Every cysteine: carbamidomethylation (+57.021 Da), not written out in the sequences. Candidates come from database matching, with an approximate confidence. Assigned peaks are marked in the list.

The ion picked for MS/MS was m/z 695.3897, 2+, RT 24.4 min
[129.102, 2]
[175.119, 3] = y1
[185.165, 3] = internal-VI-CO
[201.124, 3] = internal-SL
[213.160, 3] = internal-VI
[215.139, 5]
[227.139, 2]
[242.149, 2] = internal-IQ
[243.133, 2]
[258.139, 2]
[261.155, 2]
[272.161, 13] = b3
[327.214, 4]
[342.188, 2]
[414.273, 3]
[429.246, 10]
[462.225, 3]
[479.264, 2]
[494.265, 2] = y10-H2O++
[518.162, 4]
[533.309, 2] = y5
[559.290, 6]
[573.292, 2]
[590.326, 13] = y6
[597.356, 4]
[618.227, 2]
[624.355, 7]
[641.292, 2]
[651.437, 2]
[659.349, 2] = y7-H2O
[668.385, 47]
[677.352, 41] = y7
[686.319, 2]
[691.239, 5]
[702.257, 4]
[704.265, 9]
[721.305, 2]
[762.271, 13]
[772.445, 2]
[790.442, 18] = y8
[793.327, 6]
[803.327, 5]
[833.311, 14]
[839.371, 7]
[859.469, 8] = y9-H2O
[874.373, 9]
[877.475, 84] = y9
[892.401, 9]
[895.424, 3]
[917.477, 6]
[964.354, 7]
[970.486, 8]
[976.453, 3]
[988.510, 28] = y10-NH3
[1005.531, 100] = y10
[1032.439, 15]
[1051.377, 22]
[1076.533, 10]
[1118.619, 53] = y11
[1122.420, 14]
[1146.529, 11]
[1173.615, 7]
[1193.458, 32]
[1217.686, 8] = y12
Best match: TAVIQSLSGTGSLR
Reliability: secure, 99%
Not ruled out: none in contention
Elemental formula: C58H104N18O21; Calculated mass: 1388.7623 Da; Matched intensity: 53%; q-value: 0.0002; Stretches of unproven order: T1-A2, T10-L13

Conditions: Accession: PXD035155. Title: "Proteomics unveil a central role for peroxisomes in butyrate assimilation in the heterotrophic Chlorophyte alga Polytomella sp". Sample from Polytomella sp. SAG 198.80. Experimental condition: strain: SAG 198.80; material: cells; medium: HBP medium with butyrate (1 gC/L); time: exponential growth phase. Peptides were produced with trypsin as the protease. The mass spectrometer was Q Exactive HF.